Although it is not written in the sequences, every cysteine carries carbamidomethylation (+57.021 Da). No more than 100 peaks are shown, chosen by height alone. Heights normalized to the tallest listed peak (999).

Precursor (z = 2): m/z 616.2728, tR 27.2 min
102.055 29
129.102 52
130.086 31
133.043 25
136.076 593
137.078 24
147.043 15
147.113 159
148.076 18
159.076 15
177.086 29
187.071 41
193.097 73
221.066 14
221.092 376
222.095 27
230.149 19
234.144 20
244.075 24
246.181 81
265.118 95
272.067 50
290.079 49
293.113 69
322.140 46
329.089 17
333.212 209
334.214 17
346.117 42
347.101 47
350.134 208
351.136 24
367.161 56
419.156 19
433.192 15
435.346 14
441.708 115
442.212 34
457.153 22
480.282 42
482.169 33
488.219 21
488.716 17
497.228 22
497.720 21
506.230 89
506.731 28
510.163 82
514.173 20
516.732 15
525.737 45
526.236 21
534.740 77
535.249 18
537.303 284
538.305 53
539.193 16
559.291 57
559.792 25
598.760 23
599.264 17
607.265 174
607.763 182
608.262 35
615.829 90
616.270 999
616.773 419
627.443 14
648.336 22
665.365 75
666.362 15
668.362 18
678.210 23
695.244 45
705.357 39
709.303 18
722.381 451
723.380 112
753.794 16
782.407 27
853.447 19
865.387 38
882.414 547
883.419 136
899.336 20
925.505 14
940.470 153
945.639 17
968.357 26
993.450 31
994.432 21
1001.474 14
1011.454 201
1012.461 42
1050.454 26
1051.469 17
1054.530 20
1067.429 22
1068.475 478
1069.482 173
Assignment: YGECGQGFSVK
Assignment confidence: confident
Mods: only the fixed ones
Calculated mass: 1230.5339 Da
Bond coverage: 10 of 10
Assignments: E immonium at 102.055, y1-H2O at 129.102, y1-NH3 at 130.086, C(cam) immonium at 133.043, Y immonium at 136.076, Y immonium+i at 137.078, y1 at 147.113, internal-GE-CO at 159.076, internal-GE at 187.071, a2 at 193.097, b2 at 221.092, b2+i at 222.095, y2 at 246.181, internal-EC-H2O at 272.067, internal-EC at 290.079, a3 at 322.140, internal-GEC-H2O at 329.089, y3 at 333.212, y3+i at 334.214, internal-CGQ at 346.117, internal-GEC at 347.101, b3 at 350.134, b3+i at 351.136, y8-NH3²⁺ at 433.192, y8²⁺ at 441.708, y8²⁺+i at 442.212, y4 at 480.282, a4 at 482.169, y9-H2O²⁺ at 497.228, y9-NH3²⁺ at 497.720, y9²⁺ at 506.230, y9²⁺+i at 506.731, b4 at 510.163, y10-H2O²⁺ at 525.737, y10-H2O²⁺+i at 526.236, y10²⁺ at 534.740, y5 at 537.303, y5+i at 538.305, p-H2O²⁺ at 607.265, p-NH3²⁺ at 607.763, p-NH3²⁺+i at 608.262, p²⁺ at 616.270, p²⁺+i at 616.773, y6-NH3 at 648.336, y6 at 665.365, b6 at 695.244, y7-NH3 at 705.357, y7 at 722.381, y7+i at 723.380, y8-NH3 at 865.387, y8 at 882.414, y8+i at 883.419, b8 at 899.336, b9-H2O at 968.357, y9-H2O at 993.450, y9-NH3 at 994.432, y9 at 1011.454, y9+i at 1012.461, b10-H2O at 1067.429, y10 at 1068.475, y10+i at 1069.482

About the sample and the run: Conditions of this sample: run type: standard. The method of fragmentation was HCD. No biological sample was used; the peptides were synthesised.